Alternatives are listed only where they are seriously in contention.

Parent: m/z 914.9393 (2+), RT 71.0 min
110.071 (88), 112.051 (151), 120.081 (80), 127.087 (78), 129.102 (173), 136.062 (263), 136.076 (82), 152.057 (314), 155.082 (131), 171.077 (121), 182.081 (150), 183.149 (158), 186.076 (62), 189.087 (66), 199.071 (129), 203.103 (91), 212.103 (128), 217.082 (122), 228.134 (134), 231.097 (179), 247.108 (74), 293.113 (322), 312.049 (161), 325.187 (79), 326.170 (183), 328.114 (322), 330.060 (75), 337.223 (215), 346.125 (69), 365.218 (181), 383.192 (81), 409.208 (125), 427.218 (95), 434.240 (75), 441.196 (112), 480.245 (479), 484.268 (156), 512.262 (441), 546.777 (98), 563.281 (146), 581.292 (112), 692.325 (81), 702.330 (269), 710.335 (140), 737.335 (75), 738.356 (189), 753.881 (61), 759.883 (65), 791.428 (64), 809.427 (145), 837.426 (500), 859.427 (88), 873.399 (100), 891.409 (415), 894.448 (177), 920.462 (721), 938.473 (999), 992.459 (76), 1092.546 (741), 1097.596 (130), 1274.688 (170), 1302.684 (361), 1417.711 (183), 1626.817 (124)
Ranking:
- VQFHPEVTPGPIDTEY (confidence 99%)
Matched intensity: 71% | Bond coverage: 10 of 15 | Protein match: Carbamoyl-phosphate synthase [ammonia], mitochondrial (CPS1, P31327) | Residues: 374-389 | Protein's organism: Homo sapiens | Measured neutral mass: 1827.864 Da | Order not fixed by the main ion series: V1-Q2, F3-H4, P5-E6, P9-G10, P11-I12
Peak identities: 110.071 [Imm-H] | 120.081 [Imm-F] | 127.087 [int. PG-CO] | 136.076 [Imm-Y] | 155.082 [int. PG] | 182.081 [y1] | 189.087 [int. DT-CO] | 199.071 [int. DT-H2O] | 203.103 [int. TE-CO] | 217.082 [int. DT] | 228.134 [b2] | 231.097 [int. TE] | 293.113 [y2-H2O] | 326.170 [int. PEV] | 328.114 [int. DTE-H2O] | 346.125 [int. DTE] | 365.218 [int. PGPI] | 383.192 [int. GPID] | 427.218 [int. PEVT] | 480.245 [int. PGPID] | 484.268 [a4] | 512.262 [b4] | 546.777 [b10++] | 581.292 [int. PEVTPG] | 737.335 [y6] | 738.356 [b6] | 759.883 [b14++] | 809.427 [a7] | 837.426 [b7] | 873.399 [y8-H2O] | 891.409 [y8] | 920.462 [b8-H2O] | 938.473 [b8] | 992.459 [y9] | 1092.546 [b10] | 1274.688 [a12] | 1302.684 [b12] | 1417.711 [b13]

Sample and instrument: The analysed material came from Homo sapiens. Recorded for this sample: extract: HLA-I bound peptides (immunoprecipitation). Undigested sample; no protease applied. Spectra from Orbitrap Fusion Lumos, fragmentation method HCD.